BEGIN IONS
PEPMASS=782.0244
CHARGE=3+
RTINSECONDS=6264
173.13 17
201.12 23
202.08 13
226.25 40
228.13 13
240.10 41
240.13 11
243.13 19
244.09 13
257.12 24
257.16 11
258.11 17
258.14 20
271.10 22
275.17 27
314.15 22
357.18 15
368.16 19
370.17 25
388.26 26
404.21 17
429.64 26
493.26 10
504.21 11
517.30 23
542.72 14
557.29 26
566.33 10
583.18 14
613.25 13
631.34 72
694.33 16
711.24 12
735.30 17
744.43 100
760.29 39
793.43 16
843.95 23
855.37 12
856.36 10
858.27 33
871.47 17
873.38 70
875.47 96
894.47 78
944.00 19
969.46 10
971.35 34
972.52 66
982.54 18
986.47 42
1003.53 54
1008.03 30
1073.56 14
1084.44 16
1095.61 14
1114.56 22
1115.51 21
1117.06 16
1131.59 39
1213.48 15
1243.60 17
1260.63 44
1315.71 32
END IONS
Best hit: SNS(+79.97)VDQM(+15.99)LLEQQMLNELQK (likely); else S(+79.97)NSVDQM(+15.99)LLEQQMLNELQK (unlikely)
Positional isomers that this scan does not fully resolve.
Ion assignments, assuming the first:
| m/z | ion |
|---|---|
| 275.17 | y2 |
| 388.26 | y3 |
| 517.30 | y4 |
| 631.34 | y5 |
| 744.43 | y6 |
| 875.47 | y7 |
| 1003.53 | y8 |
| 1131.59 | y9 |
| 1260.63 | y10 |
| 202.08 | b2 |
| 583.18 | b5 |
| 711.24 | b6 |
| 858.27 | b7 |
| 971.35 | b8 |
| 1084.44 | b9 |
| 1213.48 | b10 |
| 257.16 | y2-H2O |
| 258.14 | y2-NH3 |
| 493.26 | y8-H2O++ |
| 1114.56 | y9-NH3 |
| 557.29 | y9-H2O++ |
| 1243.60 | y10-NH3 |
| 271.10 | b3-H3PO4 |
| 370.17 | b4-H3PO4 |
| 760.29 | b7-H3PO4 |
| 873.38 | b8-H3PO4 |
| 1115.51 | b10-H3PO4 |
| 228.13 | internal-LN |
| 240.10 | internal-EQ-H2O |
| 243.13 | internal-LE |
| 244.09 | internal-DQ |
| 257.12 | internal-QQ |
| 258.11 | internal-EQ |
| 357.18 | internal-LNE |
| 504.21 | internal-DQM(+15.99)L |

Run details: The biological material was derived from Arabidopsis thaliana. Recorded for this sample: strain: Col-0; genotype: wild type; material: shoot; treatment: abscisic acid (ABA); dose: 50 µM; time: 90 min; extract: phosphopeptide enrichment (HAMMOC). Digest: trypsin. Instrument used: Q Exactive. Fragmentation used: HCD.